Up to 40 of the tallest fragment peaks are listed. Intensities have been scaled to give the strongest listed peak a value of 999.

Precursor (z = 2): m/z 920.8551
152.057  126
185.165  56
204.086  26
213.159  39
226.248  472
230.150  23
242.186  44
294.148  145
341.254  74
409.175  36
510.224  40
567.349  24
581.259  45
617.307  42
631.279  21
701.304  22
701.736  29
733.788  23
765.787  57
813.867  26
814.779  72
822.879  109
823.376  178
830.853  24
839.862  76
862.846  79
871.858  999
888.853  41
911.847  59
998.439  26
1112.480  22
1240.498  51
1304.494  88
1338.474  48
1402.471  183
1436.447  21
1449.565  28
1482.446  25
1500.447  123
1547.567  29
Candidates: {"VLKPES[Phospho]EDS[Phospho]DATDM[Oxidation]K": "firm"}
PTMs: phosphorylation on S6, phosphorylation on S9 and oxidation on M14
Molecular formula: C68H115N17O36P2S
Calculated monoisotopic mass: 1839.6887 Da
Explained intensity: 60%
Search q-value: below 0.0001
Neutral mass: 1839.696 Da
Order not shown by the fragments: V1-L2, P4-E5, S6-D10, M14-K15
Assigned peaks: 294.148 y2 | 409.175 y3 | 510.224 y4 | 581.259 y5 | 1500.447 y12 | 814.779 y13(2+) | 213.159 b2 | 341.254 b3 | 567.349 b5 | 1547.567 b13 | 230.150 y2-64 | 1402.471 y12-98 | 1436.447 y12-64 | 1482.446 y12-18 | 701.736 y12-98(2+) | 765.787 y13-98(2+) | 1449.565 b13-98 | 185.165 a2 | 871.858 precursor-98(2+) | 888.853 precursor-64(2+) | 911.847 precursor-18(2+) | 242.186 internal LK

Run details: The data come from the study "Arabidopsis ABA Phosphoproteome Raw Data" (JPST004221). The sample derives from Arabidopsis thaliana. Sample details: strain: Col-0; genotype: wild type; material: root; treatment: abscisic acid (ABA); dose: 50 µM; time: 0 min; extract: phosphopeptide enrichment (HAMMOC). Protein cleavage by trypsin. Acquisition details: instrument Q Exactive, fragmentation HCD.